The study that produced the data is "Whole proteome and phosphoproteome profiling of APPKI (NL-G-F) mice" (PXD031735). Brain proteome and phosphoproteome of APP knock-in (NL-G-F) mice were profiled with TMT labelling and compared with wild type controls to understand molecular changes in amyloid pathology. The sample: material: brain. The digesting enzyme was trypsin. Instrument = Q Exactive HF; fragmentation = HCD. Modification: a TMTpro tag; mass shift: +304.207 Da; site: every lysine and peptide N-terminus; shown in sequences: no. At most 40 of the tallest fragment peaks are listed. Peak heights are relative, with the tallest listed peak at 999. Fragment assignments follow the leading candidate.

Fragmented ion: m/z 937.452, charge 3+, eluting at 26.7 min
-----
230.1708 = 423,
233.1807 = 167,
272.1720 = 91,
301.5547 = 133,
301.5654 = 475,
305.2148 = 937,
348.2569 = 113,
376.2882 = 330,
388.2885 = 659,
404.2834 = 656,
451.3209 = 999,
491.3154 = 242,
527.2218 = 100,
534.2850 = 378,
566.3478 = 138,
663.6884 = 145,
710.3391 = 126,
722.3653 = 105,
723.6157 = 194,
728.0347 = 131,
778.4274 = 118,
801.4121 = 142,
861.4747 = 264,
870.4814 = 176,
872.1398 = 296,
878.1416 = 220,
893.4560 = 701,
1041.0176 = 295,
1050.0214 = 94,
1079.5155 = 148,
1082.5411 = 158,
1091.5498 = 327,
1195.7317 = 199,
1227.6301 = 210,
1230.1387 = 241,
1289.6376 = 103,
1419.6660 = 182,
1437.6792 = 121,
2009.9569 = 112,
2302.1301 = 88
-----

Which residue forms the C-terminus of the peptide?
Lysine, symbol K.

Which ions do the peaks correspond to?
cleaved tag = 305.2148, a1 = 376.2882, b1 = 404.2834, y1 = 451.3209, b2 = 491.3154, y2 = 566.3478, b11-H3PO4++ = 710.3391, b5 = 778.4274, b6 = 893.4560, b8 = 1079.5155, y5-H3PO4 = 1195.7317, b11-H3PO4 = 1419.6660

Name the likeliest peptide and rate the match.
VSGTEDGERS[Phospho]DS[Phospho]KQDK
Assignment confidence: high